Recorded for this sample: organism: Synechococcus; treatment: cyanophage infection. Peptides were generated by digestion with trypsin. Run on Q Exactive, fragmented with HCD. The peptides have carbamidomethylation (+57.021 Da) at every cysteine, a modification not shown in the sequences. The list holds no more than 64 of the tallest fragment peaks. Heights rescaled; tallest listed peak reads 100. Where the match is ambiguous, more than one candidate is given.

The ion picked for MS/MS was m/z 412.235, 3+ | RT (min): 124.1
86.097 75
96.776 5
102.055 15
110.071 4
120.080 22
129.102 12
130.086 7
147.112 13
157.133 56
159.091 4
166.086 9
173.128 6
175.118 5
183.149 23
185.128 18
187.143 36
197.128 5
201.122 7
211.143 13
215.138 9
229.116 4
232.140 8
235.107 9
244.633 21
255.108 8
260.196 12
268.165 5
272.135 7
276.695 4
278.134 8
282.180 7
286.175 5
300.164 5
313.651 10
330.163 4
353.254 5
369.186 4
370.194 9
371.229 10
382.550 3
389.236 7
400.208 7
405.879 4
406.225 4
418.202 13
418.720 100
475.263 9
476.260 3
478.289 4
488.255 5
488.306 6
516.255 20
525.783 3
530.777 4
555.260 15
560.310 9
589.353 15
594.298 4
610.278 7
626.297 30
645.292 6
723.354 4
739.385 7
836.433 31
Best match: ALTLPIAHGEGR
Assignment confidence: almost certain, 99%
Molecular formula: C54H91N17O16; Calculated monoisotopic mass: 1233.6830 Da; Share of listed intensity explained: 64%; Residues whose order the peaks leave open: A1-L2, G9-E10
Fragment annotation:
86.097 imm L/I
102.055 imm E
110.071 imm H
157.133 a2+
175.118 y1+
183.149 internal LP-CO
185.128 b2+
187.143 internal LT-CO
197.128 internal LT-H2O
211.143 internal LP
215.138 internal LT
232.140 y2+
268.165 b3-H2O+
278.134 y5++
282.180 internal PIA
286.175 b3+
313.651 y6++
370.194 y7++
418.202 y4+
418.720 y8++
475.263 y9++
476.260 internal PIAHG
525.783 y10++
555.260 y5+
626.297 y6+
739.385 y7+
836.433 y8+